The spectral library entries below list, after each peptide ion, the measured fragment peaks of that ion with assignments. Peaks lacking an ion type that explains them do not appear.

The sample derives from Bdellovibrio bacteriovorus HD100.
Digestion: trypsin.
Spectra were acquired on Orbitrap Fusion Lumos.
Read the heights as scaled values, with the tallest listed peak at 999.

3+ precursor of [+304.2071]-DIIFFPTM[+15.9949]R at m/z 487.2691
120.080 989 immonium F
175.119 139 y1
260.632 169 y4²⁺
305.215 115 intact tag
420.240 827 b1
456.255 861 y4-CH4SO
505.331 168 a2
520.254 381 y4
533.323 999 b2
603.322 281 y5-CH4SO
618.413 147 a3
646.406 723 b3
667.324 141 y5
750.392 314 y6-CH4SO
793.485 123 b4
Probability correct: 99%

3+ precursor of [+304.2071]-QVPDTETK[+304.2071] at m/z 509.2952
213.087 186 int(PD)
231.097 36 int(TE)
296.124 148 int(PDT-H2O)
305.214 117 intact tag
314.134 92 int(PDT)
405.278 89 a1
433.273 999 b1
451.320 478 y1
504.346 190 a2
532.341 765 b2
552.367 469 y2
663.398 64 y3-H2O
681.409 88 y3
744.421 147 b4
764.445 31 y4-H2O
782.457 60 y4
827.453 38 b5-H2O
845.469 36 b5
879.471 45 y5-H2O
897.485 42 y5
976.527 21 y6-H2O
Probability correct: 99%

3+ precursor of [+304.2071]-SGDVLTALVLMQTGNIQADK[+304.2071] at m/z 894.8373
451.318 678 y1
566.347 686 y2
637.385 795 y3
663.364 591 b4
748.417 419 y4-NH3
765.440 953 y4
776.446 438 b5
878.513 410 y5
948.530 999 b7
1049.599 336 y7
1061.610 677 b8
1160.681 674 b9
Probability correct: 99%

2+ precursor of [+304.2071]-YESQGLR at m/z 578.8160
175.119 963 y1
271.176 137 y2-NH3
288.203 62 y2
305.215 215 intact tag
328.198 202 y3-NH3
345.225 250 y3
440.285 66 a1
456.260 86 y4-NH3
468.278 391 b1
473.283 122 y4
560.313 999 y5
569.813 225 parent-H2O²⁺
597.320 632 b2
666.343 104 b3-H2O
684.353 322 b3
689.359 217 y6
784.421 103 a4
794.395 98 b4-H2O
812.414 217 b4
852.415 269 b5-NH3
869.430 763 b5
Probability correct: 99%

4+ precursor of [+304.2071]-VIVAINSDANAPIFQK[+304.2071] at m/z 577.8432
120.081 298 immonium F
183.149 127 int(PI-CO)
202.082 53 int(NS)
211.144 79 int(PI)
228.134 48 int(IN)
276.133 47 int(FQ)
281.678 76 y2-NH3²⁺
290.193 27 y2²⁺
301.113 36 int(DAN)
305.214 77 intact tag
317.108 58 int(NSD)
363.726 53 y3²⁺
376.287 62 a1
388.145 65 int(NSDA)
404.282 332 b1
451.319 719 y1
468.794 116 y5²⁺
517.366 630 b2
561.366 53 y2-H2O
562.350 201 y2-NH3
616.434 745 b3
687.470 999 b4
709.416 24 y3-NH3
726.445 480 y3
772.561 13 a5
800.555 247 b5
839.529 58 y4
914.598 53 b6
919.558 22 y5-NH3
936.582 257 y5
1007.619 27 y6
1116.654 25 b8
Probability correct: 99%